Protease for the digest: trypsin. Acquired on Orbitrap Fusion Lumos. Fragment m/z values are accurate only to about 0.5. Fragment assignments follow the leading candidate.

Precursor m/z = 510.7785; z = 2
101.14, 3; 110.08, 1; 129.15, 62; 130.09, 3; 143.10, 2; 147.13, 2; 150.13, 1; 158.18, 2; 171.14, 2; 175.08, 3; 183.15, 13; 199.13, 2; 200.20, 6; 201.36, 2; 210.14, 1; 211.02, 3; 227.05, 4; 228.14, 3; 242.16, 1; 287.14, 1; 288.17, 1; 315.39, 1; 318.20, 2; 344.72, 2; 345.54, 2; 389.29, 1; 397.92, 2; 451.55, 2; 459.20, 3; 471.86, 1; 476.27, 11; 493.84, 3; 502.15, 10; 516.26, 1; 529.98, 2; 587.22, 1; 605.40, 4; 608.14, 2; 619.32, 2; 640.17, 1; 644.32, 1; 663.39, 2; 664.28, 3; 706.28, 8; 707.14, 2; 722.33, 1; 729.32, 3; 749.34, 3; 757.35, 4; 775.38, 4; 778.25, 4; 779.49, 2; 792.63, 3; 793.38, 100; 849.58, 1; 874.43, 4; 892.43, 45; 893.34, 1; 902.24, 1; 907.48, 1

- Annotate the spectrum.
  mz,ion
175.08,y1
476.27,y4
605.40,y5
706.28,y6
793.38,y7
892.43,y8
228.14,b2
459.20,y4-NH3
775.38,y7-H2O
874.43,y8-H2O
211.02,b2-NH3
101.14,a1
200.20,a2
707.14,y6 M+1
893.34,y8 M+1

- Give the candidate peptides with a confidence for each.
  #1 KVSTEMGLR, firm